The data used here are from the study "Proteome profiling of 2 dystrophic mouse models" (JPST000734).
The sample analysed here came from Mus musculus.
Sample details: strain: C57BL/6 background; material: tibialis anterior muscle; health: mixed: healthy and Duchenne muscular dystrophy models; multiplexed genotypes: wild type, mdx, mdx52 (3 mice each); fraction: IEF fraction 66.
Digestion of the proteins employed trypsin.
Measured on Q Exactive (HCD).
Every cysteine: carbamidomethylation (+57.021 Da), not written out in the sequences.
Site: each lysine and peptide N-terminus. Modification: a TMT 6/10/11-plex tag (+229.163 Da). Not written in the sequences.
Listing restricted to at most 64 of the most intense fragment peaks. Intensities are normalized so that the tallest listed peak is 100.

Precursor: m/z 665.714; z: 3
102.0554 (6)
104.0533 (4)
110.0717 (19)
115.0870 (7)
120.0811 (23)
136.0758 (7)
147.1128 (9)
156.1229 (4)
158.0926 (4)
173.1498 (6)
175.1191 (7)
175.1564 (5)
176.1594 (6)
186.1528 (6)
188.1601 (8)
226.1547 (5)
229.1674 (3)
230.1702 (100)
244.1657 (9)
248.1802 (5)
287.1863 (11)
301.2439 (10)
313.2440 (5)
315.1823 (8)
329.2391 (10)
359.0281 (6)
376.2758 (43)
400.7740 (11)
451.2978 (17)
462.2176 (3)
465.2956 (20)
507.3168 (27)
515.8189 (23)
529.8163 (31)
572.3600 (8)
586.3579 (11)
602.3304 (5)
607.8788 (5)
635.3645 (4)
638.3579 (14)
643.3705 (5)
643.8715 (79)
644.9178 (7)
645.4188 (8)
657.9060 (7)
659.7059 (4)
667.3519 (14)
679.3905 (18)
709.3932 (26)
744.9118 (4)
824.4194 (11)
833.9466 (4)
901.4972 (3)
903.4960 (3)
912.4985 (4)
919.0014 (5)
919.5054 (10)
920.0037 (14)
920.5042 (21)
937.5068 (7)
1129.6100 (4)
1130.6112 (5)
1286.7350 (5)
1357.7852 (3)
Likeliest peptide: VKNEELDAMMK
Posterior probability: 0.99
PTMs: only the fixed ones | Theoretical neutral mass: 1994.1149 Da | Explained intensity: 57% | Backbone bonds with an ion: 9 of 10 | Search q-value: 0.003 | Precursor neutral mass: 1994.120 Da | Termini: one end was not made by the enzyme | Order not shown by the fragments: K2-N3
Assignments:
* 102.06 = imm(E)
* 104.05 = imm(M)
* 230.17 = tag ion
* 301.24 = a1
* 329.24 = b1
* 376.28 = y1
* 400.77 = b3++
* 465.30 = b4++
* 507.32 = y2
* 529.82 = b5++
* 586.36 = b6++
* 635.36 = b7-NH3++
* 638.36 = y3
* 643.87 = b7++
* 659.71 = prec-H2O+++
* 679.39 = b8++
* 709.39 = y4
* 744.91 = b9++
* 824.42 = y5
* 833.95 = y10++
* 937.51 = y6
* 1286.74 = b7
* 1357.79 = b8